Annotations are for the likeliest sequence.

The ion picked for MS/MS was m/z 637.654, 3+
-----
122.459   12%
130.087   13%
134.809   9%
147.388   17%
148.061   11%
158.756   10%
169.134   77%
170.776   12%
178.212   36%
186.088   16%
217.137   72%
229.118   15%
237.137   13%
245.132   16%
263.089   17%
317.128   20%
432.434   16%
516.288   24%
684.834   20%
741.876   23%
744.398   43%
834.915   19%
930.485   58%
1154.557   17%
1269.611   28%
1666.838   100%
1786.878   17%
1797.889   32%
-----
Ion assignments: y4 (516.29), y6 (744.40), y7 (930.49), y9 (1154.56), y10 (1269.61), y11(2+) (684.83), y14 (1666.84), y15 (1797.89), b2 (245.13), a2 (217.14), int. GQ (186.09), int. LD (229.12), int. MGQ (317.13)
Putative peptide: IMGQIVDSHWLDINNR
Match probability: 99%
Elemental formula: C83H131N25O25S; Explained intensity: 61%; Backbone bonds with an ion: 8 of 15; Neutral mass: 1909.940 Da

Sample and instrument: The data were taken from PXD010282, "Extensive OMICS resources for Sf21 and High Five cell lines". The study covers Spodoptera frugiperda and Trichoplusia ni. Conditions of this sample: strain: High Five; material: cells; extract: tryptic peptides, high pH reversed-phase prefractionated; method: MaxQuant Andromeda peak list, HCD FTMS. Proteolysis: trypsin. The software merged each recognised isotope cluster into one peak at charge 1.